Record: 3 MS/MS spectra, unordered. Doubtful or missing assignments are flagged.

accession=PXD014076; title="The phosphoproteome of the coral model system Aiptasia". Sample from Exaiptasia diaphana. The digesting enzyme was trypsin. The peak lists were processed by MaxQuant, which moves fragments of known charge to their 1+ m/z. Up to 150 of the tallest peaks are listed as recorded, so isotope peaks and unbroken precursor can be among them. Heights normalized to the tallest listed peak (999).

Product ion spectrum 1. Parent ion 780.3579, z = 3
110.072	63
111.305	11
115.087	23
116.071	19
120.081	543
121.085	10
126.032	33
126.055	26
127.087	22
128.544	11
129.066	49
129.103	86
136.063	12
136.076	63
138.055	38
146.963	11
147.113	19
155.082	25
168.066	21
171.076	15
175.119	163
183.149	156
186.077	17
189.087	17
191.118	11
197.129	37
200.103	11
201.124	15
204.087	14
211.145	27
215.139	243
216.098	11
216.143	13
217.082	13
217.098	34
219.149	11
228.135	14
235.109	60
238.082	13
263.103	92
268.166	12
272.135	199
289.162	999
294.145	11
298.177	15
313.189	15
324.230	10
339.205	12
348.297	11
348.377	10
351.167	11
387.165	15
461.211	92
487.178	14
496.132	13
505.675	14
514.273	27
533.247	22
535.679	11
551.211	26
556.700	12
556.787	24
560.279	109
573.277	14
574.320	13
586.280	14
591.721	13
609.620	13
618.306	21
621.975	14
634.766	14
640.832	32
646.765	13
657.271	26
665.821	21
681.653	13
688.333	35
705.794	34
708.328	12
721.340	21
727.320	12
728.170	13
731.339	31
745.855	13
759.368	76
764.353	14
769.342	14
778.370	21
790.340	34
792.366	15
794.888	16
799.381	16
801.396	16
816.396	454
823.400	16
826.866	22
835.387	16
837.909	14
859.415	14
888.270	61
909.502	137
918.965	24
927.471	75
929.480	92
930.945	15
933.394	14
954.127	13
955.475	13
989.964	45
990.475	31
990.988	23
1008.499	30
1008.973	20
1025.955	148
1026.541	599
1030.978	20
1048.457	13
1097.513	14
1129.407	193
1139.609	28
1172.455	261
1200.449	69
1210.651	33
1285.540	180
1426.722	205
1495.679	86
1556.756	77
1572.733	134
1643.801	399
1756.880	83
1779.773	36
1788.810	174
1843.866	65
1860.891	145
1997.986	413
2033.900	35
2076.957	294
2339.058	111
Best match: FDTDNQEIQALPLGAQVGDNR and a calcium ion in place of two protons (+37.947 Da), position not fixed by the fragments - 90%
From protein: Dystroglycan 1 (A0A913WY11) | Organism: Exaiptasia diaphana | Observed mass: 2338.052 Da
Peaks accounted for: y1+ 175.119 | y2+ 289.162 | y4+ 461.211 | y5+ 560.279 | y6+ 688.333 | y7+ 759.368 | y8+ 816.396 | y9+ 929.480 | y10+ 1026.541 | y11+ 1139.609 | y12+ 1210.651 | y17+ 1860.891 | y17++ 930.945 | y19+ 2076.957 | y20+++ 731.339 | b2+ 263.103 | b7+ 888.270 | b9+ 1129.407 | b10+ 1200.449 | b16+ 1779.773 | y2-NH3+ 272.135 | y3-NH3+ 387.165 | y8-NH3+ 799.381 | y15-NH3++ 801.396 | y17-NH3+ 1843.866 | b19-NH3+ 2033.900 | a2+ 235.109 | a10+ 1172.455 | precursor+ 2339.058 | int GA 129.066 | int LP-CO 183.149 | int DT-CO 189.087 | int QA 200.103 | int LP 211.145 | int DT 217.082 | int QV 228.135 | int PLG 268.166 | int IQA 313.189 | int LPL 324.230 | int PLGA 339.205 | imm. F 120.081 | imm. F isotope 121.085

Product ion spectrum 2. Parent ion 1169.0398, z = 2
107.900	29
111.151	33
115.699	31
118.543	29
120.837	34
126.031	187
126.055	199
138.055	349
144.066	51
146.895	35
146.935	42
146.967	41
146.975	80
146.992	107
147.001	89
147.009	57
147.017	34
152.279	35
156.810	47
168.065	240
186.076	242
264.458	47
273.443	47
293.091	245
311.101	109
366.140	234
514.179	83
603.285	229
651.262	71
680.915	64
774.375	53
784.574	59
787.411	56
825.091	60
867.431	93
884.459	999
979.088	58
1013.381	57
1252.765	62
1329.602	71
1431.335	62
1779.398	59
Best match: AYDSVDPLFDDDVPAINNNNK as its M+1 isotope - 60%
Observed mass: 2336.065 Da (M+1 peak)
Peaks accounted for: y5+ 603.285 | y7+ 787.411 | y8+ 884.459 | b6+ 651.262 | y8-NH3+ 867.431

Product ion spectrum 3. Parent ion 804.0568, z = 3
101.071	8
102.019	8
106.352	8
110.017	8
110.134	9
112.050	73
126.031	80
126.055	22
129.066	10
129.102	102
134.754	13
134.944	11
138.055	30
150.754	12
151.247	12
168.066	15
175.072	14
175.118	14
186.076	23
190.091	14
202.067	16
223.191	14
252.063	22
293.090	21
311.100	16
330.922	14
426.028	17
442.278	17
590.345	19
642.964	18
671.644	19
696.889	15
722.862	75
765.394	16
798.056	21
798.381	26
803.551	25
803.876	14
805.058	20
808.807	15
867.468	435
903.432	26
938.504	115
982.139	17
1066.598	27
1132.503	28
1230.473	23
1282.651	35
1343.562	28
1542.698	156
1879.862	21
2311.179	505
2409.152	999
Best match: KQSNNQFS(+79.97)SEIKAPAEQPAVR as its M+1 isotope - 35%; alternatively KQS(+79.97)NNQFSSEIKAPAEQPAVR as its M+1 isotope - 30%; alternatively KQSNNQFSS(+79.97)EIKAPAEQPAVR as its M+1 isotope - 20%
The doubt is over which residue is modified.
From protein: RING-type E3 ubiquitin transferase (A0A913YVL2) | Organism: Exaiptasia diaphana | Observed mass: 2409.149 Da (M+1 peak)
Peaks accounted for (top candidate): y1+ 175.118 | y4+ 442.278 | y8+ 867.468 | y9+ 938.504 | y10+ 1066.598 | y11++ 590.345 | b10+ 1230.473 | b11+ 1343.562 | b13+ 1542.698 | b10-H3PO4+ 1132.503 | b13-H3PO4++ 722.862 | precursor+ 2409.152 | imm. Q 101.071